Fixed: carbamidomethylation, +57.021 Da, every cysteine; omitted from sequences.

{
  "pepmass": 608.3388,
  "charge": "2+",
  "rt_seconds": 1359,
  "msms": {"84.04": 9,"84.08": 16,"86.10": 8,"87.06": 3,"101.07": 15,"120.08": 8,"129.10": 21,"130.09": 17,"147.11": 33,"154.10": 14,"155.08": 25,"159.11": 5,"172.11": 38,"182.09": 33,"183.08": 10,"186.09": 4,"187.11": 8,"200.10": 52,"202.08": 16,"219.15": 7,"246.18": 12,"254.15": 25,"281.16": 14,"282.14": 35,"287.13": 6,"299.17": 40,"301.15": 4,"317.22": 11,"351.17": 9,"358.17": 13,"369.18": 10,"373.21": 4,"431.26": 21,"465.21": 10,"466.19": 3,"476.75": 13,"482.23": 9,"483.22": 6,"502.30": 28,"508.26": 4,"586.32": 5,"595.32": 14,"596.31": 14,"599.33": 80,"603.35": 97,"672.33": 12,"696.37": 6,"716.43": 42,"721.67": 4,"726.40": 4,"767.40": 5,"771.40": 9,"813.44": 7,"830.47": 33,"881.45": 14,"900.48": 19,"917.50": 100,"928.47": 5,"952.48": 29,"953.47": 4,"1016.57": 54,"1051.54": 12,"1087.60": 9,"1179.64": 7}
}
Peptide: QAVSNITANAVK
Match confidence: 0.99
PTMs: none | Formula: C51H90N16O18 | Calculated monoisotopic mass: 1214.6619 Da | Mass error: +0.9 ppm | Share of listed intensity explained: 86% | Backbone bonds with an ion: 11 of 11 | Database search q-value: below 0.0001 | Source protein: Uncharacterized protein (SMACR_03470, A0A8S8ZVP4) | Position in protein: 987-998 | Protein's organism: Sordaria macrospora
Peak labels: {"y1": 147.11, "y2": 246.18, "y3": 317.22, "y4": 431.26, "y5": 502.30, "y6": 603.35, "y7": 716.43, "y8": 830.47, "y9": 917.50, "y10": 1016.57, "y11": 1087.60, "b2": 200.10, "b3": 299.17, "y1-H2O": 129.10, "y1-NH3": 130.09, "y6-NH3": 586.32, "y8-NH3": 813.44, "y9-NH3": 900.48, "b2-H2O": 182.09, "b2-NH3": 183.08, "b3-H2O": 281.16, "b3-NH3": 282.14, "b4-NH3": 369.18, "b5-H2O": 482.23, "b5-NH3": 483.22, "b6-H2O": 595.32, "b6-NH3": 596.31, "b7-H2O": 696.37, "b8-H2O": 767.40, "b9-H2O": 881.45, "b10-H2O": 952.48, "b10-NH3": 953.47, "b11-H2O": 1051.54, "a1": 101.07, "a2": 172.11, "prec-H2O^2+": 599.33, "internal VS-CO": 159.11, "internal AN": 186.09, "internal VS": 187.11, "internal SN": 202.08, "internal TAN": 287.13, "internal VSN": 301.15, "internal TANA": 358.17, "imm Q-NH3": 84.04, "imm K-NH3": 84.08, "imm L/I": 86.10, "imm N": 87.06}

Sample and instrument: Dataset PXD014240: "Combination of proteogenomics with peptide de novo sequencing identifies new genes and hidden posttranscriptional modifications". Sample source (organism): Sordaria macrospora. Experimental condition: strain: R19027 (wild type); genotype: wild type; genome: PRJNA391581; material: mycelium; time: 7 days; medium: BMM liquid medium; method: trypsin digestion, pH 8. Peptides were generated by digestion with trypsin.